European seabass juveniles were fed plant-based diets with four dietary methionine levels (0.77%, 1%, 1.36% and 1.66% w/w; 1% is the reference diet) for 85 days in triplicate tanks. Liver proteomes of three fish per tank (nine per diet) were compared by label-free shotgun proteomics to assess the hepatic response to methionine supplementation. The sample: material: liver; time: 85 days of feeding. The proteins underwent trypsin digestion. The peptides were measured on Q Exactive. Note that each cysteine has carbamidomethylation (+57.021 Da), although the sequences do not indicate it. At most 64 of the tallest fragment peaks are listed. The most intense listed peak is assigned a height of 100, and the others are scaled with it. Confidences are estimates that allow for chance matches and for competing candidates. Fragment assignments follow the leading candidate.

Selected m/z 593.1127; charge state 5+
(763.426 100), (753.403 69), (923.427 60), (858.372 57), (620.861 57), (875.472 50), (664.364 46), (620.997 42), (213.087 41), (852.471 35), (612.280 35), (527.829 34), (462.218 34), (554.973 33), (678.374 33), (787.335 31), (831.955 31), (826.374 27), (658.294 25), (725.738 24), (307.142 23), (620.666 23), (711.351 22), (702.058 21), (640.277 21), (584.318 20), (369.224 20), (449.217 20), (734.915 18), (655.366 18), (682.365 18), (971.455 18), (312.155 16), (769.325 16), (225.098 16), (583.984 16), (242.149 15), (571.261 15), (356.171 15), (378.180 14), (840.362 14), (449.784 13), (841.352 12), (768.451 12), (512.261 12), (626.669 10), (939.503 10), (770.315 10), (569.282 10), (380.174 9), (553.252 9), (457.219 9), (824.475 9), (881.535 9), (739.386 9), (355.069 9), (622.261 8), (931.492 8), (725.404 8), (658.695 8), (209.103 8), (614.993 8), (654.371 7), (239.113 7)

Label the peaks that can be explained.
209.103 internal-AH; 225.098 internal-SH; 239.113 internal-HT; 242.149 internal-LQ; 356.171 b3; 369.224 y3; 449.784 y7^2+; 457.219 b4; 527.829 y9^2+; 553.252 b5-18; 554.973 y15^3+; 571.261 b5; 583.984 y16^3+; 584.318 y16^3+ isotope; 620.861 y11^2+; 626.669 y17^3+; 640.277 b6-18; 655.366 y5-17; 658.294 b6; 664.364 y18^3+; 678.374 y12^2+; 702.058 y19^3+; 725.738 y20^3+; 734.915 y13^2+; 763.426 y14^2+; 768.451 y6-17; 769.325 b7-18; 770.315 b7-17; 787.335 b7; 831.955 y15^2+; 840.362 b8-18; 841.352 b8-17; 858.372 b8; 875.472 y16^2+; 881.535 y7-17; 939.503 y17^2+; 971.455 b9

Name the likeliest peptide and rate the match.
- FAHTNSEALLQSHGIDGEGVILFRPPR	99%

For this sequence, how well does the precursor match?
Theory gives m/z 593.1124; the error is then +0.5 ppm.

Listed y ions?
y3, y7, y9, y11, y12, y13, y14, y15, y16, y17, y18, y19 and y20.